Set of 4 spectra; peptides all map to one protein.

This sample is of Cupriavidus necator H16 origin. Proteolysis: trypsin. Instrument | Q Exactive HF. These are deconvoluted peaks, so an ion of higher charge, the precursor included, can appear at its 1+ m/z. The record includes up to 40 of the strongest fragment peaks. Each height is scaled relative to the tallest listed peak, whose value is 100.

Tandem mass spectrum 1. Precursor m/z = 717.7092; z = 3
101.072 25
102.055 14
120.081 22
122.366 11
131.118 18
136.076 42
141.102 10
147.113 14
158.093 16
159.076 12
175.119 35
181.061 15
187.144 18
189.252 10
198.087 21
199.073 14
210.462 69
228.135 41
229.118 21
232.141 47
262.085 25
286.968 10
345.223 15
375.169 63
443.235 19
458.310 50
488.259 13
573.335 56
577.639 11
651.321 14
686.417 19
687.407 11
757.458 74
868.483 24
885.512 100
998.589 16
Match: INM(ox)IYEGTNTIQALDLLGR
Reliability: 99%
Interpreted peaks: y_1 = 175.119, y_2 = 232.141, y_3 = 345.223, y_4 = 458.310, y_5 = 573.335, y_6 = 686.417, y_7 = 757.458, y_8 = 885.512, y_9 = 998.589, b_2 = 228.135, b_3 = 375.169, b_4 = 488.259, b_5 = 651.321, y_1-NH3 = 158.093, y_8-NH3 = 868.483, internal GT = 159.076, internal LD = 229.118, internal NM(ox) = 262.085, immonium Q = 101.072, immonium E = 102.055, immonium Y = 136.076

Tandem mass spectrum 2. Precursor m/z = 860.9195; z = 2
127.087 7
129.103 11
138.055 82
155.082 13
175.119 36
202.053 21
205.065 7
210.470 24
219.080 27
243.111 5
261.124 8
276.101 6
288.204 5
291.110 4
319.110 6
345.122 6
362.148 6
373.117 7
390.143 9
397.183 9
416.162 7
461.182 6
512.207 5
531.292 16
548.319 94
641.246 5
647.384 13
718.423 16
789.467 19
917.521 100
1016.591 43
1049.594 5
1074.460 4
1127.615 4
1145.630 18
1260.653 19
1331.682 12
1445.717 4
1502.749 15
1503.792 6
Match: AM(ox)GNADEVGAAAVPYLR
Reliability: 99%
Interpreted peaks: y_1 = 175.119, y_2 = 288.204, y_4 = 548.319, y_5 = 647.384, y_6 = 718.423, y_7 = 789.467, y_9 = 917.521, y_10 = 1016.591, y_11 = 1145.630, y_12 = 1260.653, y_13 = 1331.682, y_14 = 1445.717, y_15 = 1502.749, b_2 = 219.080, b_3 = 276.101, b_4 = 390.143, b_5 = 461.182, b_12 = 1074.460, y_4-NH3 = 531.292, y_11-H2O = 1127.615, b_2-CH4SO = 155.082, b_4-NH3 = 373.117, b_5-CH4SO = 397.183, b_6-CH4SO = 512.207, a_4 = 362.148, internal M(ox)G = 205.065, internal GNA = 243.111, internal PY = 261.124, internal M(ox)GN = 319.110

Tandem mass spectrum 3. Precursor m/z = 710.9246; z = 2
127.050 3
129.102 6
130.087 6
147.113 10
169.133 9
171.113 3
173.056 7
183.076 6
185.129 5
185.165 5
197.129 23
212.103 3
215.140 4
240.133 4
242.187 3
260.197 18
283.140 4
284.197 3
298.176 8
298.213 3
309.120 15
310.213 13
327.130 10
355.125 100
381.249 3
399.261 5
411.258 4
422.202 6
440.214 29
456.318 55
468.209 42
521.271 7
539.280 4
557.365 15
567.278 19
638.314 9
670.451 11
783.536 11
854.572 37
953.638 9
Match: (pyro)-QAGDLVALLTPVIK
Reliability: 99%
Interpreted peaks: y_1 = 147.113, y_2 = 260.197, y_4 = 456.318, y_5 = 557.365, y_6 = 670.451, y_7 = 783.536, y_8 = 854.572, y_9 = 953.638, b_2 = 183.076, b_4 = 355.125, b_5 = 468.209, b_6 = 567.278, b_7 = 638.314, y_1-H2O = 129.102, y_1-NH3 = 130.087, y_2-H2O = 242.187, a_3 = 212.103, a_4 = 327.130, a_5 = 440.214, a_6 = 539.280, internal PV-CO = 169.133, internal VA = 171.113, internal GD = 173.056, internal AL = 185.129, internal PV = 197.129, internal LT = 215.140, internal LVA = 284.197, internal TPV = 298.176, internal ALL = 298.213, internal PVI = 310.213, internal ALLT = 399.261, internal LTPV = 411.258

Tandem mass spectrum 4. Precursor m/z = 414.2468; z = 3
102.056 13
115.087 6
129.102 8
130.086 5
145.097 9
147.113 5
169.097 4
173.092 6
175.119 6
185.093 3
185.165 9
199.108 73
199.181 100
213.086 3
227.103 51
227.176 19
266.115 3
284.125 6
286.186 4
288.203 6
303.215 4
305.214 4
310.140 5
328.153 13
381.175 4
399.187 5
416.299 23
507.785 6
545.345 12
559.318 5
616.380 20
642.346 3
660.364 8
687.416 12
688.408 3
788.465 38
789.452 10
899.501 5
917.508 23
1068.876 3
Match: LLPETAAEIRK
Reliability: 99%
Interpreted peaks: y_1 = 147.113, y_2 = 303.215, y_3 = 416.299, y_4 = 545.345, y_5 = 616.380, y_6 = 687.416, y_7 = 788.465, y_8 = 917.508, y_9(2+) = 507.785, b_2 = 227.176, y_1-H2O = 129.102, y_1-NH3 = 130.086, y_2-NH3 = 286.186, y_8-H2O = 899.501, a_2 = 199.181, internal TA-CO = 145.097, internal TA = 173.092, internal PE-CO = 199.108, internal PE = 227.103, internal PET-H2O = 310.140, internal PET = 328.153, internal PETA = 399.187, immonium E = 102.056

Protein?
3-methylmercaptopropionyl-CoA dehydrogenase (acaD, Q0KEG1).

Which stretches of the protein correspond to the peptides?
QAGDLVALLTPVIK (386-399), INMIYEGTNTIQALDLLGR (437-455), AMGNADEVGAAAVPYLR (510-526), LLPETAAEIRK (569-579).

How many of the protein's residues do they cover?
10% coverage, from 61 of 595 residues.